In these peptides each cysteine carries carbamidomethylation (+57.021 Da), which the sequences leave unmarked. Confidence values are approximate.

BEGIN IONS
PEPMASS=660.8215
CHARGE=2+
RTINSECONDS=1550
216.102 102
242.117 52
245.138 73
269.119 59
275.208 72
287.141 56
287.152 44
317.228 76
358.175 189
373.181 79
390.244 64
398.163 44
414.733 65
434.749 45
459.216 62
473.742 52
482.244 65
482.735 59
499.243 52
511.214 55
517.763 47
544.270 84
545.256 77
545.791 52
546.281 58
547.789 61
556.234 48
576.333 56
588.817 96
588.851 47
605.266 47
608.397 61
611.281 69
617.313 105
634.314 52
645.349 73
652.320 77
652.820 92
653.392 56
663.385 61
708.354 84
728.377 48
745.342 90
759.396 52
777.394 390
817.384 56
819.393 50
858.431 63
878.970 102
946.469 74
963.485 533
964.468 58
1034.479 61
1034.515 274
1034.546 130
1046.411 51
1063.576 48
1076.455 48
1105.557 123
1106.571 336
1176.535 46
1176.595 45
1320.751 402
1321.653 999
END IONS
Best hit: SGAAAWNSWDKK 0.99
Formula: C59H85N17O18; Monoisotopic mass: 1319.6258 Da; Error: +2.0 ppm; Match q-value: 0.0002; Neutral mass: 1319.628 Da; Residues the ladder does not order: N7-S8
Peak annotations: b3 (216.10), y2 (275.21), b4 (287.14), b5 (358.18), y3 (390.24), y7^2 (482.24), y8^2 (517.76), y9-18^2 (544.27), y11^2 (617.31), y5-18 (645.35), prec-17^2 (652.32), prec-17^2 iso1 (652.82), b8 (745.34), y6-18 (759.40), y6 (777.39), y7-17 (946.47), y7 (963.49), y8 (1034.52), y9 (1105.56), y10 (1176.60)

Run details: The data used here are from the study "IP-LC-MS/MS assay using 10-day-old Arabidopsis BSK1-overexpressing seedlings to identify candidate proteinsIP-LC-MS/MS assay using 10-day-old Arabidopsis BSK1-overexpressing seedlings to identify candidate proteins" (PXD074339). The sample was taken from Arabidopsis thaliana. Sample details: material: seedlings; time: 10 days; extract: anti-GFP immunoprecipitation. For digestion, trypsin was used. Acquisition details: instrument timsTOF Pro, fragmentation CID.